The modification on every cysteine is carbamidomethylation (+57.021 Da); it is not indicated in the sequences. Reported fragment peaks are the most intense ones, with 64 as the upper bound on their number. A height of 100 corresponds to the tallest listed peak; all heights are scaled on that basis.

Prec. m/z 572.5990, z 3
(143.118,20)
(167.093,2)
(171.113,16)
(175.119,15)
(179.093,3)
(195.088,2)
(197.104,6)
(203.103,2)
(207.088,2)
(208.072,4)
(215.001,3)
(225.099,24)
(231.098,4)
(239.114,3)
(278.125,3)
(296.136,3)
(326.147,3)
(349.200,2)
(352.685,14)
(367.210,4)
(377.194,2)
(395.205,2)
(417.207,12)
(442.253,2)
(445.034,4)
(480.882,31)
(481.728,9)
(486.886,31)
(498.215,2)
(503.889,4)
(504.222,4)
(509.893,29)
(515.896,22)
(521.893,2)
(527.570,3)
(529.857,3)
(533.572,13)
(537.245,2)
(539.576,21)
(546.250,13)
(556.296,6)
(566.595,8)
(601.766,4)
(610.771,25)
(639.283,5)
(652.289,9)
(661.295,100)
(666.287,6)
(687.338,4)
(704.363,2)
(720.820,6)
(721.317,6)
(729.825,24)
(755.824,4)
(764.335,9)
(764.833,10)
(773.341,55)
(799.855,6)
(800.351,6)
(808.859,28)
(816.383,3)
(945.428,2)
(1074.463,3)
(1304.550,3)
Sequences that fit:
1. VASHTEEEEMNQRR: 99%
Formula: C67H110N24O27S | Theoretical neutral mass: 1714.7693 Da | Error: +3.4 ppm | Bond coverage: 10 of 13 | Protein match: Uncharacterized protein (NITINOP_3025, A0A0S4KXE3) | Protein's organism: Candidatus Nitrospira | Neutral mass: 1714.775 Da
Explained peaks:
175.119 y_1 +R
704.363 y_5
352.685 y_5(2+)
417.207 y_6(2+) +E
481.728 y_7(2+) +E
546.250 y_8(2+) +E
610.771 y_9(2+) +E
661.295 y_10(2+) +T
729.825 y_11(2+) +H
486.886 y_11(3+)
773.341 y_12(2+) +S
515.896 y_12(3+)
808.859 y_13(2+) +A
539.576 y_13(3+)
171.113 b_2 +VA
395.205 b_4 +SH
442.253 y_3-NH3
556.296 y_4-NH3
687.338 y_5-NH3
816.383 y_6-NH3
945.428 y_7-NH3
1074.463 y_8-NH3
537.245 y_8-H2O(2+)
601.766 y_9-H2O(2+)
1304.550 y_10-NH3
652.289 y_10-H2O(2+)
720.820 y_11-H2O(2+)
721.317 y_11-NH3(2+)
764.335 y_12-H2O(2+)
764.833 y_12-NH3(2+)
799.855 y_13-H2O(2+)
800.351 y_13-NH3(2+)
377.194 b_4-H2O
143.118 a_2
367.210 a_4
566.595 p-H2O(3+)
197.104 int(SH-CO)
203.103 int(TE-CO)
207.088 int(SH-H2O)
225.099 int(SH)
231.098 int(TE)
239.114 int(HT)
278.125 int(ASH-H2O)
296.136 int(ASH)
326.147 int(SHT)

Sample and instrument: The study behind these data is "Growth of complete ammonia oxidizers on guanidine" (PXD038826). Taxonomy: Candidatus Nitrospira inopinata. Digestion was done with trypsin. Acquisition: HCD on Q Exactive HF.